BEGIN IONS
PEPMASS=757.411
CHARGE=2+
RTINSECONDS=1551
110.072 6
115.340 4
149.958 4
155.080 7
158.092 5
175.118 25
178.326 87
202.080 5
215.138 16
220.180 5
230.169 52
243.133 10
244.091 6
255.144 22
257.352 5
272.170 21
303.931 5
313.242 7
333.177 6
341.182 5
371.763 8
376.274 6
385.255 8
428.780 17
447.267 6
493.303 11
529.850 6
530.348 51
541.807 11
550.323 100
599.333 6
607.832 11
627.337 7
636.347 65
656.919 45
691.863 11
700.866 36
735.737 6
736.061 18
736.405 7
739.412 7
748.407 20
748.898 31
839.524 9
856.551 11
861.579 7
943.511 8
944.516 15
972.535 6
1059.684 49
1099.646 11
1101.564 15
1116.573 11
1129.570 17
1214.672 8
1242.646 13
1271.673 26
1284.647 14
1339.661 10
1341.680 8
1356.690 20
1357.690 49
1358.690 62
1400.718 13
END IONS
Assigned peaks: {"175.118": "y1 +R", "272.170": "y2 +P", "385.255": "y3 +L", "856.551": "y5 +NK(tmt)", "428.780": "y5(2+)", "493.303": "y6(2+) +E", "1099.646": "y7 +N", "550.323": "y7(2+)", "1214.672": "y8 +D", "607.832": "y8(2+)", "1271.673": "y9 +G", "636.347": "y9(2+)", "1400.718": "y10 +E", "700.866": "y10(2+)", "243.133": "b2 +IE", "1129.570": "b8", "1242.646": "b9 +L", "158.092": "y1-NH3", "255.144": "y2-NH3", "839.524": "y5-NH3", "541.807": "y7-NH3(2+)", "627.337": "y9-H2O(2+)", "691.863": "y10-H2O(2+)", "215.138": "a2", "1101.564": "a8", "748.407": "precursor-H2O(2+)", "748.898": "precursor-NH3(2+)", "244.091": "NE internal", "230.169": "whole tag"}
Putative peptide: IEGDNENK(tmt)LPR [99%]
Molecular formula: C61[13C]4H109N18[15N]O22
Intensity explained: 52%
Backbone bonds with an ion: 9 of 10
From protein: RNA-binding protein FXR1 (FXR1, P51114)
Protein's organism: Homo sapiens
Residues the ladder does not order: N7-K8

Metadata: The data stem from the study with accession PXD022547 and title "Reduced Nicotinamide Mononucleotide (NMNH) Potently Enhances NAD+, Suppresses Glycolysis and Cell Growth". Species sampled: Homo sapiens. Sample details: material: cultured cells. Digestion of the proteins employed trypsin. Acquired on Orbitrap Fusion Lumos with HCD.